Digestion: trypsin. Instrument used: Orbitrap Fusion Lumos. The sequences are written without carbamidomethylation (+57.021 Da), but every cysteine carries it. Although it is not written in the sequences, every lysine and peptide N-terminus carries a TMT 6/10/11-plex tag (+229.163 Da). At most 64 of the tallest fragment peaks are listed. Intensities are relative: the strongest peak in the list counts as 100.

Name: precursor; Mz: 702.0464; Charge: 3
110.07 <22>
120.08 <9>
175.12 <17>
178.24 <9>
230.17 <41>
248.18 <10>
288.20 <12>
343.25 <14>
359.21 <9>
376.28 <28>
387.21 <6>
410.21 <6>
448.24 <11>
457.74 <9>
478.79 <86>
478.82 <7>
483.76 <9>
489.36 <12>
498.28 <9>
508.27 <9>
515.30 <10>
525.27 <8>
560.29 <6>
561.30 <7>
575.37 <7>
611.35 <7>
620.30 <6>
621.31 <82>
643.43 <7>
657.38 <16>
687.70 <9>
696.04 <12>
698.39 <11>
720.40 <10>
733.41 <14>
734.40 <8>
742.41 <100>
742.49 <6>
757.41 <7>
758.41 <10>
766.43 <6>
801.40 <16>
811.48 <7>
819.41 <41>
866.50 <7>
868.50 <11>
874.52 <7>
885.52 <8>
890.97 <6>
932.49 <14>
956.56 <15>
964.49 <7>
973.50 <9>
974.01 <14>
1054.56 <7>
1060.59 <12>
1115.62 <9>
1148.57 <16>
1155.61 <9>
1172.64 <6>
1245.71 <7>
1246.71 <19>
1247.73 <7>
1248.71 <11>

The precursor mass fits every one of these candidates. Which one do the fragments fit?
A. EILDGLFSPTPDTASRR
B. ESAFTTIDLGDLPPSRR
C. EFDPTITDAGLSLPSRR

EFDPTITDAGLSLPSRR (C). The matched b and y ions number 2 for A, 3 for B and 12 for C.

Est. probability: 0.99
Marked peaks:
120.08,imm. F
175.12,y1
230.17,cleaved tag
359.21,b1
478.79,y9^2+
498.28,y4-NH3
515.30,y4
621.31,b3
696.04,parent-H2O^3+
698.39,y6-NH3
733.41,y14-H2O^2+
742.41,y14^2+
801.40,b5-H2O
811.48,y7-NH3
819.41,b5
868.50,y8-NH3
885.52,y8
932.49,b6
956.56,y9
1054.56,y10-NH3
1148.57,b8
1155.61,y11-NH3
1172.64,y11